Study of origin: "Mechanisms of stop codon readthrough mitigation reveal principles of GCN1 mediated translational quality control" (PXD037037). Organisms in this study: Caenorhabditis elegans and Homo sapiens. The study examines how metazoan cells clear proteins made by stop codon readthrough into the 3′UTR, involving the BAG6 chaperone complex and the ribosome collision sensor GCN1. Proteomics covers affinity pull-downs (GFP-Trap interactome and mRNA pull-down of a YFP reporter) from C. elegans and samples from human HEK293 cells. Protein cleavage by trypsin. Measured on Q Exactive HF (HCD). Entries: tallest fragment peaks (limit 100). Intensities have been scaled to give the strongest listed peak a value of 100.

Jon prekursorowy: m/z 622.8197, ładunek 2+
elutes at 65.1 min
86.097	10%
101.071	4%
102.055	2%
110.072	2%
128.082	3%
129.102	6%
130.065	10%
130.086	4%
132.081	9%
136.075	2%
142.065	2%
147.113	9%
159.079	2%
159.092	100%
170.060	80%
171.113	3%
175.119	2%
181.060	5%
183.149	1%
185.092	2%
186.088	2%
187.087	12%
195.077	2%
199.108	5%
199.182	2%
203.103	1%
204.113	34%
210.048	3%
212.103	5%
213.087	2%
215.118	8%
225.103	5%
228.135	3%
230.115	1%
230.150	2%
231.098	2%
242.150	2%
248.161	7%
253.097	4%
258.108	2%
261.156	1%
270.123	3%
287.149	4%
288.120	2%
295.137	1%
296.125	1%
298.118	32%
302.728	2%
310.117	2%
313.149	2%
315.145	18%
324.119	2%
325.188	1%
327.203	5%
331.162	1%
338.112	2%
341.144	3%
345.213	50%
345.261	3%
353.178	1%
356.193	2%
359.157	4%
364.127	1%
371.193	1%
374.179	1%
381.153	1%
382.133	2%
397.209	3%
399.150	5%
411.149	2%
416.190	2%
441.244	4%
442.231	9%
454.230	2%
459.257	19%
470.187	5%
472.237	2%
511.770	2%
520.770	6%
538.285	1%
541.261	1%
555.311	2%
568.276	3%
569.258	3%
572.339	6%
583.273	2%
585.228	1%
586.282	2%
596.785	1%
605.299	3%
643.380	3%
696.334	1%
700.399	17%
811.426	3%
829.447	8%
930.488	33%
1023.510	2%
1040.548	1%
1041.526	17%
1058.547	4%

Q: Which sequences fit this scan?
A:
  WQTEGALNPTK	99%

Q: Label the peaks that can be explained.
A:
- W immonium, 159.092
- y3, 345.213
- y9, 930.488
- b2-NH3, 298.118
- y4, 459.257
- b2, 315.145
- y10-NH3, 1041.526
- y7, 700.399
- L/I immonium, 86.097
- y1, 147.113
- y4-NH3, 442.231
- y8, 829.447
- y2, 248.161
- y5, 572.339
- y1-H2O, 129.102
- y10-H2O²⁺, 520.770
- y3-H2O, 327.203
- internal-NP, 212.103
- internal-PT, 199.108
- Q immonium, 101.071
- y1-NH3, 130.086
- internal-QTE, 359.157
- y10, 1058.547
- a2, 287.149
- y4-H2O, 441.244
- internal-LN, 228.135
- y6, 643.380
- internal-PT-CO, 171.113
- y8-H2O, 811.426
- internal-QTE-H2O, 341.144
- internal-EGA, 258.108
- b3, 416.190
- internal-TEG, 288.120
- internal-GAL, 242.150
- y2-H2O, 230.150
- internal-NPT, 313.149
- E immonium, 102.055
- internal-GALN, 356.193
- internal-TE-H2O, 213.087
- y5-NH3, 555.311
- internal-TE, 231.098
- internal-TE-CO, 203.103
- internal-QT, 230.115
- internal-LNP, 325.188
- internal-EGAL, 371.193
- b5-NH3, 585.228

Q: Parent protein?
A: C-type lectin domain-containing protein 87 (clec-87, Q9XVS3, Caenorhabditis elegans), residues 162 to 172.

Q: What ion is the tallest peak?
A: The ion W immonium accounts for m/z 159.092: the immonium ion of tryptophan.